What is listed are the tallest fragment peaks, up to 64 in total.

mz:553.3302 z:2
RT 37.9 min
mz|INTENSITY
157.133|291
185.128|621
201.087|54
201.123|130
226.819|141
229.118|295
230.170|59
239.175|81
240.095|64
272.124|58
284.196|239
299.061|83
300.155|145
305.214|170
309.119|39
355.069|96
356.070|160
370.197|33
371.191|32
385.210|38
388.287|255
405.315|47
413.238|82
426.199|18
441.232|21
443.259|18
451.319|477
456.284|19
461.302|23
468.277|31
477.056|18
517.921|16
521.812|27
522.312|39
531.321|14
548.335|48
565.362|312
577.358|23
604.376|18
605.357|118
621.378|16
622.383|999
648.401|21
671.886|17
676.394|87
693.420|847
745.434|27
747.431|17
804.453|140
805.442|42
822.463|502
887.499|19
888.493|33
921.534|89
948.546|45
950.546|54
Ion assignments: 451.319 [y1 +K[TMTpro]], 565.362 [y2 +N], 622.383 [y3 +G], 693.420 [y4 +A], 822.463 [y5 +E], 921.534 [y6 +V], 185.128 [b2 +AL], 284.196 [b3 +V], 413.238 [b4 +E], 548.335 [y2-NH3], 604.376 [y3-H2O], 605.357 [y3-NH3], 676.394 [y4-NH3], 804.453 [y5-H2O], 805.442 [y5-NH3], 157.133 [a2], 201.087 [int. EA], 201.123 [int. VE-CO], 229.118 [int. VE], 300.155 [int. VEA], 305.214 [intact tag]
Sequences that fit:
  ALVEAGNK[TMTpro] 99%
Modifications: a TMTpro tag on K8
Theoretical neutral mass: 1104.6464 Da
Precursor mass error: -0.5 ppm
Bonds covered: 6 of 7
Taxon: Bdellovibrio bacteriovorus
Observed mass: 1104.646 Da

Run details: Digestion was done with trypsin. Recorded on Orbitrap Fusion Lumos.